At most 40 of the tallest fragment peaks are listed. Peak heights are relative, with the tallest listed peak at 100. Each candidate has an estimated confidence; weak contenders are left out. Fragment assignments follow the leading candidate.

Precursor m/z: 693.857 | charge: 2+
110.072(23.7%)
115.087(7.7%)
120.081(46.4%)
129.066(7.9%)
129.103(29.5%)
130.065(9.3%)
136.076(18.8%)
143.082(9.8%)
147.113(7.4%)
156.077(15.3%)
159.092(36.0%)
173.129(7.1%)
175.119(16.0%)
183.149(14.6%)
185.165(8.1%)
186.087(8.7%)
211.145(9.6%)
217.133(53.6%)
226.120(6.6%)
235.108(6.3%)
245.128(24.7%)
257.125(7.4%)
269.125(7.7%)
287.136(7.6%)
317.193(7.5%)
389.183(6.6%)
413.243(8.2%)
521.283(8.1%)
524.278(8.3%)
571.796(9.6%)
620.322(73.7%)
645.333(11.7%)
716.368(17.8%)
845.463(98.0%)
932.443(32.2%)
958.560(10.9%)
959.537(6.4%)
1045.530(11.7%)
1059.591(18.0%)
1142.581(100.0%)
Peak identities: 175.12 = y1, 317.19 = y3, 645.33 = y6, 716.37 = y7, 932.44 = y9, 1045.53 = y10, 1142.58 = y11, 571.80 = y11²⁺, 620.32 = y12²⁺, 245.13 = b2, 217.13 = a2, 115.09 = internal AA-CO, 143.08 = internal AA, 183.15 = internal PL-CO, 211.15 = internal PL, 120.08 = immonium F
Suggested sequence: FPPLSEAAQEAAR, probability 99%
Modifications: none
Elemental formula: C61H95N17O20
Theoretical neutral mass: 1385.6939 Da
Intensity explained: 55%
Order not shown by the fragments: S5-E6, A8-E10

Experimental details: Digestion protease: trypsin. Note that the data were acquired on Q Exactive with HCD fragmentation.